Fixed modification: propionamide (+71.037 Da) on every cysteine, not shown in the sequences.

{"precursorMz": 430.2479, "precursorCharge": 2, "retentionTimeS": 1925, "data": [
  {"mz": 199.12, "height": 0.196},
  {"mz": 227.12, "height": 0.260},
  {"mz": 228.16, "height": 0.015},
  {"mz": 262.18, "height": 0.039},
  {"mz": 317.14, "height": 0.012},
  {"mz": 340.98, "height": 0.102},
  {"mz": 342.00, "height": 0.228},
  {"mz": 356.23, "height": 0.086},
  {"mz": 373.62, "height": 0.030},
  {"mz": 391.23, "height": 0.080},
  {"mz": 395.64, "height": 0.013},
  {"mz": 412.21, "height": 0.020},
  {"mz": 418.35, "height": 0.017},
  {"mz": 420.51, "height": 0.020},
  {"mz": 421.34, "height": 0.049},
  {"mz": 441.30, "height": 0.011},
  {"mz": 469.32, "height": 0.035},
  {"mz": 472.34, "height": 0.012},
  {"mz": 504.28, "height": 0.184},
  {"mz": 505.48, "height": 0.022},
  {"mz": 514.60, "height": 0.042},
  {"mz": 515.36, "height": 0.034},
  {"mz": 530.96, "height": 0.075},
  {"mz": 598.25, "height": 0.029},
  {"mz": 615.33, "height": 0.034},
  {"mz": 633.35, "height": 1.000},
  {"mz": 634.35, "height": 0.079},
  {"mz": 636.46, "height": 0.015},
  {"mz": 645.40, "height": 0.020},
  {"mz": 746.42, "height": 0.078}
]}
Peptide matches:
* ILELESR 0.99
Precursor mass error: +0.2 ppm
Share of listed intensity explained: 77%
Measured neutral mass: 858.481 Da
Residues whose order the peaks leave open: S6-R7
Explained peaks:
  199.12 a2
  227.12 b2
  262.18 y2
  356.23 b3
  391.23 y3
  421.34 precursor-H2O++
  469.32 b4
  504.28 y4
  505.48 y4 M+1
  598.25 b5
  615.33 y5-H2O
  633.35 y5
  634.35 y5 M+1
  746.42 y6

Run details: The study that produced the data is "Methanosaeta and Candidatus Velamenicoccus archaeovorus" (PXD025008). The sample: run type: fraction series; organism: Methanosaeta and Candidatus Velamenicoccus archaeovorus (enrichment culture); material: cells; medium: methanogenic medium with limonene as carbon source; extract: 10 000 S pellet (10kS cells); fraction: gel slice 02. Proteolytic enzyme: trypsin. MS/MS on LTQ Orbitrap Velos, fragmentation by CID. MS2 resolution: low (0.5 m/z tolerance).